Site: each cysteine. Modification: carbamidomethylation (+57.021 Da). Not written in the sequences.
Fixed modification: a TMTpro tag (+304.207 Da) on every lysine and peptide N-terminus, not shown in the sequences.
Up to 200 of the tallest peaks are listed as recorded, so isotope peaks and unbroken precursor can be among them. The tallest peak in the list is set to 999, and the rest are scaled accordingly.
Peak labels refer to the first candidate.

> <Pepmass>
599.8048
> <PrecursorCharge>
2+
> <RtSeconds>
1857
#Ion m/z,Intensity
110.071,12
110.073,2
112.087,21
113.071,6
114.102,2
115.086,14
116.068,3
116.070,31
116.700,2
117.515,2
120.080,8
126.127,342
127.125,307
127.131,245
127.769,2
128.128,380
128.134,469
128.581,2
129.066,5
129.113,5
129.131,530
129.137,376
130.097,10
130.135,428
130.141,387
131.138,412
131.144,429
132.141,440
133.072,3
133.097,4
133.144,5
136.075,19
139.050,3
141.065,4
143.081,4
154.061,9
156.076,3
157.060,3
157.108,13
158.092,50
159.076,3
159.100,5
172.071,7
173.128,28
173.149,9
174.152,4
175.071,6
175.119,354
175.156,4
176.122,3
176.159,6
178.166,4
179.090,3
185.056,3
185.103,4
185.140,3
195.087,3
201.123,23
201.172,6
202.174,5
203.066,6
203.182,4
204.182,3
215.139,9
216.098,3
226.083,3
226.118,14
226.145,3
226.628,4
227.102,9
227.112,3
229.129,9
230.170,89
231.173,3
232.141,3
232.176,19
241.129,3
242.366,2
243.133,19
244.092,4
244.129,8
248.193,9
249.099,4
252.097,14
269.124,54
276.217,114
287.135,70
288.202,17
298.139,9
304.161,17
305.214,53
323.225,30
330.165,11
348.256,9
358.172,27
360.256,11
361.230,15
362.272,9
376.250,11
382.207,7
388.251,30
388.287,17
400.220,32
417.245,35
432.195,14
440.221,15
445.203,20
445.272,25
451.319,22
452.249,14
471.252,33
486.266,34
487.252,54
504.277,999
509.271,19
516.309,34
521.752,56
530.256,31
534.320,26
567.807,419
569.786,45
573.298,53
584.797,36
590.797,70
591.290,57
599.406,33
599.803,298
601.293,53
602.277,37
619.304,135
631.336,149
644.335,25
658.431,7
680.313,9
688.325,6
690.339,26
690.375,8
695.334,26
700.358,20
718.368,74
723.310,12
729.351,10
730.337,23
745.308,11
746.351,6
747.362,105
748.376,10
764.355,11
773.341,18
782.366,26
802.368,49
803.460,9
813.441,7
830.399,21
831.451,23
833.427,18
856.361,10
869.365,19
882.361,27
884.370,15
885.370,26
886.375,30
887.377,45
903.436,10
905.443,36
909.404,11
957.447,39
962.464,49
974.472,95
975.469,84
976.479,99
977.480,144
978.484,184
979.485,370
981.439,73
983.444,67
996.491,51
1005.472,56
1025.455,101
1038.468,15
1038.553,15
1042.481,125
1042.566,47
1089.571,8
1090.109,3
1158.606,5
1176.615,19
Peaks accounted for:
| m/z | ion |
|---|---|
| 175.12 | y1 |
| 304.16 | y2 |
| 417.25 | y3 |
| 504.28 | y4 |
| 619.30 | y5 |
| 690.34 | y6 |
| 747.36 | y7 |
| 452.25 | b1 |
| 509.27 | b2 |
| 695.33 | b4 |
| 782.37 | b5 |
| 157.11 | y1-H2O |
| 158.09 | y1-NH3 |
| 287.14 | y2-NH3 |
| 400.22 | y3-NH3 |
| 486.27 | y4-H2O |
| 487.25 | y4-NH3 |
| 244.13 | y4-NH3(2+) |
| 602.28 | y5-NH3 |
| 729.35 | y7-H2O |
| 730.34 | y7-NH3 |
| 445.27 | b2-CH4SO |
| 516.31 | b3-CH4SO |
| 631.34 | b4-CH4SO |
| 718.37 | b5-CH4SO |
| 764.36 | b5-H2O |
| 831.45 | b6-CH4SO |
| 567.81 | prec-CH4SO(2+) |
| 590.80 | prec-H2O(2+) |
| 591.29 | prec-NH3(2+) |
| 599.80 | prec(2+) |
| 244.09 | int(GAN[Deamidated]) |
| 330.17 | int(SLE) |
| 112.09 | Imm-R-NH3 |
| 129.11 | Imm-R |
| 305.21 | whole tag |
| 126.13 | tag reporter |
| 127.13 | tag reporter |
| 127.13 | tag reporter |
| 128.13 | tag reporter |
| 128.13 | tag reporter |
| 129.13 | tag reporter |
| 129.14 | tag reporter |
| 130.14 | tag reporter |
| 130.14 | tag reporter |
| 131.14 | tag reporter |
| 131.14 | tag reporter |
| 132.14 | tag reporter |
| 133.14 | tag reporter |
| 176.12 | y1 13C |
Proposed peptide: M[Oxidation]GAN[Deamidated]SLER
How sure: 0.99
Formula: C42[13C]7H84N12[15N]2O18S; Monoisotopic mass: 1197.5984 Da; Error: -2.8 ppm; Matched intensity: 70%; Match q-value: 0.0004; Protein: Heterogeneous nuclear ribonucleoprotein M (Hnrnpm, Q9D0E1); Species: Mus musculus

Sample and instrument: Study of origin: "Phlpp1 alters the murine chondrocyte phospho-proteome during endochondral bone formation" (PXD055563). Species of origin: Mus musculus. The sample: material: chondrocytes; extract: total protein (unenriched); fraction: 10. Enzyme: trypsin. Acquisition was done on Orbitrap Fusion Lumos.